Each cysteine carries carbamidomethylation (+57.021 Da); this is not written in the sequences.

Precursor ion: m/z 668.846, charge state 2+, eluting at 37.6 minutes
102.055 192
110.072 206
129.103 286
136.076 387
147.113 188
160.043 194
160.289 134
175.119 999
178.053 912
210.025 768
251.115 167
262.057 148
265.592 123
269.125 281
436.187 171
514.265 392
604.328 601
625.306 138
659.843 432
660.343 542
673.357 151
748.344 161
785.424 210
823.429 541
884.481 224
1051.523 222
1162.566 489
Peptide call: ERLDSAIVYDR, 99%
Cleavages seen: 6 of 10
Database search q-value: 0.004
What each peak is: a1 = 102.06, imm Y = 136.08, y1 = 175.12, b2-17 = 269.13, y3-17 = 436.19, b4 = 514.27, y10(2+) = 604.33, parent-18(2+) = 659.84, parent-17(2+) = 660.34, b7 = 785.42, y7 = 823.43, b8 = 884.48, y9 = 1051.52, b10 = 1162.57

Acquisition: Digestion was done with trypsin. Fragmentation by HCD; spectra measured on Q Exactive.